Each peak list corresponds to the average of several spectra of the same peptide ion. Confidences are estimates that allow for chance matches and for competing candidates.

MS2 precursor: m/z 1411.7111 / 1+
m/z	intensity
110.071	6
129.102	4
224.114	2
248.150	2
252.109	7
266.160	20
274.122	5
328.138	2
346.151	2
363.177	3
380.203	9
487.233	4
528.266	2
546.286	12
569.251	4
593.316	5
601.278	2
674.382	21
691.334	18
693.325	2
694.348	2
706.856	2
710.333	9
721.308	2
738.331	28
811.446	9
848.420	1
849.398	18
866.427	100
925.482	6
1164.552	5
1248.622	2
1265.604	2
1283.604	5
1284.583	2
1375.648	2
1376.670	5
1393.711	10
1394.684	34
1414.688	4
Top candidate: IC[Carbamidomethyl]NVNHKPSNTK
Confidence in the match: 0.99
Mods: carbamidomethylation on C2; Formula: C58H98N20O19S; Calculated mass: 1410.7038 Da; Cleavages seen: 7 of 11
Explained peaks: H immonium = 110.071; y1-H2O = 129.102; int. NH-CO = 224.114; int. NH = 252.109; int. HK = 266.160; b2 = 274.122; int. NHK = 380.203; b4 = 487.233; y5 = 546.286; b5 = 601.278; y6 = 674.382; a6 = 710.333; b6-NH3 = 721.308; b6 = 738.331; y7 = 811.446; b7-H2O = 848.420; b7-NH3 = 849.398; b7 = 866.427; y8 = 925.482; b10 = 1164.552; b11 = 1265.604; parent-H2O = 1393.711; parent-NH3 = 1394.684

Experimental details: The data were collected using HCD fragmentation.